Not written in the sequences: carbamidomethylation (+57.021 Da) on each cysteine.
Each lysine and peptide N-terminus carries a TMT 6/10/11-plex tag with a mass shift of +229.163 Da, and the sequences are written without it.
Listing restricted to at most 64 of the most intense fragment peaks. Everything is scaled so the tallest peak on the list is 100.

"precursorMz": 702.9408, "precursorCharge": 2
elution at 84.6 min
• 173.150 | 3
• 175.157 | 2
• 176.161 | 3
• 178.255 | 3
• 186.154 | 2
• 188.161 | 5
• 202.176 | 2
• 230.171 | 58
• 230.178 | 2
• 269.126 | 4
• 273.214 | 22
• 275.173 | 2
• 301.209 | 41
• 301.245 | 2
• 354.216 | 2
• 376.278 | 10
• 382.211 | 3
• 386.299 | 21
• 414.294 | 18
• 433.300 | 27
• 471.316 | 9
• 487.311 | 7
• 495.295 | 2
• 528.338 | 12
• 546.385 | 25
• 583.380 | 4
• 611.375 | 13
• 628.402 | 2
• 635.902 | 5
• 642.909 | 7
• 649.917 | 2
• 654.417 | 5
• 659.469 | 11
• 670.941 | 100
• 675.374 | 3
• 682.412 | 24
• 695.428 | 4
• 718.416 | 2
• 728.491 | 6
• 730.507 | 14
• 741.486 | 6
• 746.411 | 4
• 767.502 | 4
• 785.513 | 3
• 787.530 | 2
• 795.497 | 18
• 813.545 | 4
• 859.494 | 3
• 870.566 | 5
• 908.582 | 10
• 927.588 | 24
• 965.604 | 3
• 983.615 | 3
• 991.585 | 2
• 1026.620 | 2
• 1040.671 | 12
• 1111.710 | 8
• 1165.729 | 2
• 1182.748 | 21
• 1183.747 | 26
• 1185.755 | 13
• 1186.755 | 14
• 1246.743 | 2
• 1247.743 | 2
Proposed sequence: AIGGM[+15.9949]AILGK (99%)
Calculated mass: 1403.8576 Da | Mass error: +6.7 ppm | Explained intensity: 72% | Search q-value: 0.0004 | Protein: Glycosyl transferase group 1 (Dhaf_4176, B8FTU2) | Organism: Desulfitobacterium hafniense | Observed mass: 1403.867 Da
Explained peaks: cleaved tag = 230.17 | a1 = 273.21 | b1 = 301.21 | y1 = 376.28 | a2 = 386.30 | b2 = 414.29 | y2 = 433.30 | b3 = 471.32 | b4 = 528.34 | y3 = 546.39 | b5-CH4SO = 611.38 | y4 = 659.47 | p-CH4SO++ = 670.94 | b5 = 675.37 | b6-CH4SO = 682.41 | a6 = 718.42 | y5 = 730.51 | b6 = 746.41 | b7-CH4SO = 795.50 | y6-CH4SO = 813.55 | b7 = 859.49 | y7-CH4SO = 870.57 | b8-CH4SO = 908.58 | y8-CH4SO = 927.59 | b9-CH4SO = 965.60 | y8 = 991.59 | y9-CH4SO = 1040.67

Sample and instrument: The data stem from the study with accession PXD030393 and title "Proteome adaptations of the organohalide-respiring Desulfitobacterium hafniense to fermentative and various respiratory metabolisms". The sample derives from Desulfitobacterium hafniense DCB-2. Conditions of this sample: strain: DCB-2; material: cells; extract: OFF-Gel peptide fraction; fraction: 12. Peptides were produced with trypsin as the protease. Acquisition details: instrument Orbitrap Fusion Lumos, fragmentation HCD.